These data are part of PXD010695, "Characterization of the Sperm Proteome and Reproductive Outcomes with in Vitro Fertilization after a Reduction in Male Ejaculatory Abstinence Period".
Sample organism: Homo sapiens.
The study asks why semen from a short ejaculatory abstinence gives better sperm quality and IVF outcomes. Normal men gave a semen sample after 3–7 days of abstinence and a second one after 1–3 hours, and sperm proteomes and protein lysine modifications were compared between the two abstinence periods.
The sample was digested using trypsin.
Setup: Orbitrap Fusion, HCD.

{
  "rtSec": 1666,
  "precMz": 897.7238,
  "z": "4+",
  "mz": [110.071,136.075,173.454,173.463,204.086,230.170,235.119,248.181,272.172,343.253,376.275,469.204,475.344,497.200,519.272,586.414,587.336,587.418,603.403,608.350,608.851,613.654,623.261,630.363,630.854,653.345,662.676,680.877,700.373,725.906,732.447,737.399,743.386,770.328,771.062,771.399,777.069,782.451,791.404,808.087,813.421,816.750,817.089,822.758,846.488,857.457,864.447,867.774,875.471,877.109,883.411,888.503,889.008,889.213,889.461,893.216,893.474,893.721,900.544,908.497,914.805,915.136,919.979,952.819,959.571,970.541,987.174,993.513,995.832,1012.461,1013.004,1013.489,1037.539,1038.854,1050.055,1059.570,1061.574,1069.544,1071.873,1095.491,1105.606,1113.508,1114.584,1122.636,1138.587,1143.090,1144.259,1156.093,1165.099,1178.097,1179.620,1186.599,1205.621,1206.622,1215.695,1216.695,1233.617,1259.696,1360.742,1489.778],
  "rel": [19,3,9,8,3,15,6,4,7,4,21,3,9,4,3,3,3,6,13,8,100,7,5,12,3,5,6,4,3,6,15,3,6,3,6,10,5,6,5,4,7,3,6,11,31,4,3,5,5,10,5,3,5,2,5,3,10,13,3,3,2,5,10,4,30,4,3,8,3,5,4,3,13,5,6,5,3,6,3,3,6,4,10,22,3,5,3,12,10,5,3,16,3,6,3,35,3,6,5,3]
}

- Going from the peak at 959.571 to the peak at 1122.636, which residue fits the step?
  Here the gap is 163.065, a match for tyrosine (Y) with its residue mass of 163.063.

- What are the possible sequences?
  [TMT6plex]-LATDK[TMT6plex]NDPHLC[Carbamidomethyl]DFIETHYLNEQVK[TMT6plex]
Assignment confidence: very strong
Lower-ranked matches: none found

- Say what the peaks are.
  110.07 is Imm-H, 136.08 is Imm-Y, 230.17 is whole tag, 235.12 is int PH, 343.25 is b1, 376.28 is y1, 475.34 is y2, 587.34 is int DK[TMT6plex]N, 603.40 is y3, 608.85 is b7^2+, 613.65 is b12^3+, 623.26 is int PHLC[Carbamidomethyl]D, 630.36 is b4, 662.68 is b13^3+, 680.88 is y9^2+, 700.37 is b14^3+, 725.91 is b9^2+, 732.45 is y4, 743.39 is b15^3+, 770.33 is int PHLC[Carbamidomethyl]DF, 777.07 is b16^3+, 782.45 is b10^2+, 791.40 is y17^3+, 822.76 is b17^3+, 846.49 is y5, 875.47 is y12^2+, 877.11 is b18^3+, 893.22 is p-H2O^4+, 893.47 is p-NH3^4+, 893.72 is p-NH3^4+ isotope, 914.81 is b19^3+, 915.14 is b19^3+ isotope, 919.98 is b12^2+, 952.82 is b20^3+, 959.57 is y6, 993.51 is b13^2+, 995.83 is b21^3+, 1013.00 is y14^2+, 1050.06 is b14^2+, 1069.54 is y15^2+, 1105.61 is y7-NH3, 1114.58 is b15^2+, 1122.64 is y7, 1156.09 is b16-H2O^2+, 1165.10 is b16^2+, 1178.10 is y17-NH3^2+, 1186.60 is y17^2+, 1216.70 is b7, 1233.62 is b17^2+, 1259.70 is y8, 1360.74 is y9, 1489.78 is y10

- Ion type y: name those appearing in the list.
  y1, y2, y3, y4, y5, y6, y7, y8, y9, y10, y12, y14, y15 and y17.

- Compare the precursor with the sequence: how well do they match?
  Theoretical m/z 897.7247; mass error -1.0 ppm.

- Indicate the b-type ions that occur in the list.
  b1, b4, b7, b9, b10, b12, b13, b14, b15, b16, b17, b18, b19, b20 and b21.

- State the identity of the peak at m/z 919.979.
  m/z: 919.979 | Ion: b12^2+ | Description: the first 12 residues (LATDKNDPHLCD), charge 2+